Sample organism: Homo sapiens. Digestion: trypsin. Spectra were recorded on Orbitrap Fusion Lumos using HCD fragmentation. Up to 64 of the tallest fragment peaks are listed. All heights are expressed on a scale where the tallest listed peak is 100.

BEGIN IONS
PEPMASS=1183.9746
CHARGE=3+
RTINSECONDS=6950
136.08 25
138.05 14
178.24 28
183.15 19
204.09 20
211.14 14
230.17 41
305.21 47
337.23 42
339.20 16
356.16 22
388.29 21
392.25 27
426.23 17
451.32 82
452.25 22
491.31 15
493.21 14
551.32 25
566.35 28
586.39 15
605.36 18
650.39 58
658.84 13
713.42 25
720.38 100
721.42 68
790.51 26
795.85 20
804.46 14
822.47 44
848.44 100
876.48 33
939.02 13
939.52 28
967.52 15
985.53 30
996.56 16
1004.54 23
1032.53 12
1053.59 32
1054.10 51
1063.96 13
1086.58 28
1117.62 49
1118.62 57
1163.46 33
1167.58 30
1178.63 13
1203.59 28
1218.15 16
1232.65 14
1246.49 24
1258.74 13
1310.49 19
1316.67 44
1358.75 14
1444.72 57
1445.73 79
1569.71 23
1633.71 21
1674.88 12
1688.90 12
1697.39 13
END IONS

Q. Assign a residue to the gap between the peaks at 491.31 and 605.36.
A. Subtraction gives 114.05, which matches the residue mass of asparagine (N) (114.04).

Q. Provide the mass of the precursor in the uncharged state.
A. 3548.902 Da [(m/z − 1.00728) × 3].

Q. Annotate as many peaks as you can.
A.
  848.44 b5
  720.38 b4
  451.32 y1
  1445.73 y9 iso1
  1118.62 y6 iso1
  1444.72 y9
  1054.10 b14^2 iso1
  1117.62 y6
  305.21 intact tag
  1316.67 b10
  876.48 y4
  1053.59 b14^2
  566.35 y2
  939.52 y10^2 iso1
  1203.59 b9
  392.25 b1
  790.51 PFLK(tmtpro) internal
  136.08 Imm-Y
  713.42 y3
  1004.54 y5
  356.16 PSGN internal
  605.36 b3
  491.31 b2
  1232.65 y7
  939.02 y10^2
  1032.53 b7

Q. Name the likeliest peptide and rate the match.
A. (tmtpro)-SVNDQPSGNLPFLK(tmtpro)PDDIQYFDK(tmtpro)
Chance of being right: 99%

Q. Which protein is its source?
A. Splicing factor 3B subunit 1 (SF3B1, O75533), residues 455 to 477.

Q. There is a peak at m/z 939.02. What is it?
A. m/z 939.02 is y10^2: the last 10 residues (KPDDIQYFDK), charge 2+.

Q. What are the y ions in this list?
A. y1, y2, y3, y4, y5, y6, y7, y9 and y10.

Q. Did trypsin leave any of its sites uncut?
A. No site was missed.